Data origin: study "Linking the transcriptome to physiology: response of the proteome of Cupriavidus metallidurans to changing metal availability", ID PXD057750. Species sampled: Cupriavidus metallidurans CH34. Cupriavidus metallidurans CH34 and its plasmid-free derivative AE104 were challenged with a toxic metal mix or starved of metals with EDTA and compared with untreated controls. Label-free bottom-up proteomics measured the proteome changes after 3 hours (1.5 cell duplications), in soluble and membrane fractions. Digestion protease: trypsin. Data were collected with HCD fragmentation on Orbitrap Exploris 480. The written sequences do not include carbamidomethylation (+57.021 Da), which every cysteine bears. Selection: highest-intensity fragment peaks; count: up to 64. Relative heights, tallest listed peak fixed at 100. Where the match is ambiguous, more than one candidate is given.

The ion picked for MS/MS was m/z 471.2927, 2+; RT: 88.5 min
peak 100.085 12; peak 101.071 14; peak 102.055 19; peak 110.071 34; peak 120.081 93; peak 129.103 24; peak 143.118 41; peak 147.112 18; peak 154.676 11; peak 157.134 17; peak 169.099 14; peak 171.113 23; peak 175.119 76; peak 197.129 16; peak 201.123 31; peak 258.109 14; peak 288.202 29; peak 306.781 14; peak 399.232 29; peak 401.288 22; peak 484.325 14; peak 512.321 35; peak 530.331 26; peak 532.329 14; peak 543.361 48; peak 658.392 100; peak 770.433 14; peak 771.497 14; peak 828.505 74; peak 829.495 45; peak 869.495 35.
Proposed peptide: LGLDAAILR
Match confidence: 99%
PTMs: none; Formula: C42H76N12O12; Calculated monoisotopic mass: 940.5706 Da; Mass error: +0.3 ppm; Explained intensity: 47%; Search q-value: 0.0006; Protein: ATP-dependent RNA helicase (rhlE2, Q1LK85); Taxon: Cupriavidus metallidurans; Measured neutral mass: 940.571 Da
Marked peaks:
ion	m/z
a2	143.118
b2	171.113
y1	175.119
int DAA	258.109
y2	288.202
b4	399.232
y3	401.288
y5	543.361
y6	658.392
y8	828.505